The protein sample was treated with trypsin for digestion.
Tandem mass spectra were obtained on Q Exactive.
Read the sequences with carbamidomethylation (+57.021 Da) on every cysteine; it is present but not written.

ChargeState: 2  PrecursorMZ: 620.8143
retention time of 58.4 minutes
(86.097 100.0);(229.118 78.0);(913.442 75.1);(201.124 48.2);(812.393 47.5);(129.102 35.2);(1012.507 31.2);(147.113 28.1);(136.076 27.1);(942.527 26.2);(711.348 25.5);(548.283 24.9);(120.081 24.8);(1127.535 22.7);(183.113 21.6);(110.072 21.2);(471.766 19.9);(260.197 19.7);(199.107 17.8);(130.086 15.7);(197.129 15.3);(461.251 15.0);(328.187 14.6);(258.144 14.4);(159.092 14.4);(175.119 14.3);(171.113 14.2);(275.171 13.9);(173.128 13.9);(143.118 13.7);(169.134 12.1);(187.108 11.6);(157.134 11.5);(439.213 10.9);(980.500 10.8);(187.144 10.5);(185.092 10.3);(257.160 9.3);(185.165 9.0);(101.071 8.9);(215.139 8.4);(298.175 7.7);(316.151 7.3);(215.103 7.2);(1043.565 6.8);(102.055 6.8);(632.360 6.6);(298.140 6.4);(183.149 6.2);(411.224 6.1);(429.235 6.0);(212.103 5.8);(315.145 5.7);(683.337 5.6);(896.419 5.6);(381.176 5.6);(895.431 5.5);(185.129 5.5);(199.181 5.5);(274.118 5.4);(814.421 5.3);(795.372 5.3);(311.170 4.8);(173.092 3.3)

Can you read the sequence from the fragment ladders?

Precursor m/z 620.8143 at 2+ works out to 1239.614 Da neutral mass.

The y-ion series, read from the C-terminus, with a start of 19.018 (water plus a proton):
y1 147.113: +128.095 = K
y2 275.171: +128.058 = Q
y3 461.251: +186.080 = W
y4 548.283: +87.032 = S
y5 711.348: +163.065 = Y
y6 812.393: +101.045 = T
y7 913.442: +101.049 = T
y8 1012.507: +99.065 = V
y9 1127.535: +115.028 = D
Subtracting the last y ion from MH+: 113.09 = L/I

b series, read from the N-terminus, starting from a proton (1.007):
b2 229.118: +228.111 = a gap (could be D + L/I, or E + V, or M + P, in either order)
b3 328.187: +99.069 = V
b4 429.235: +101.048 = T

Sequence matched: LDVTTYSWQK (theoretical mass 1239.614 Da). Telling L from I takes more than these masses.

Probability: 99%
Explained peaks: 86.097 -> immonium L/I; 101.071 -> immonium Q; 129.102 -> y(1)-H2O; 130.086 -> y(1)-NH3; 136.076 -> immonium Y; 147.113 -> y(1); 159.092 -> immonium W; 187.108 -> DV-CO internal; 201.124 -> a(2); 215.103 -> DV internal; 229.118 -> b(2); 257.160 -> y(2)-H2O; 258.144 -> y(2)-NH3; 274.118 -> SW internal; 275.171 -> y(2); 298.140 -> DVT-H2O internal; 315.145 -> WQ internal; 316.151 -> DVT internal; 328.187 -> b(3); 411.224 -> b(4)-H2O; 429.235 -> b(4); 461.251 -> y(3); 548.283 -> y(4); 711.348 -> y(5); 795.372 -> y(6)-NH3; 812.393 -> y(6); 895.431 -> y(7)-H2O; 896.419 -> y(7)-NH3; 913.442 -> y(7); 1012.507 -> y(8); 1127.535 -> y(9)
Likely interfering peptide: VPTPNVSAVDLK (2+, m/z 620.35): 197.129 -> b(2); 260.197 -> y(2); 298.175 -> b(3); 632.360 -> y(6); 942.527 -> y(9); 980.500 -> b(10)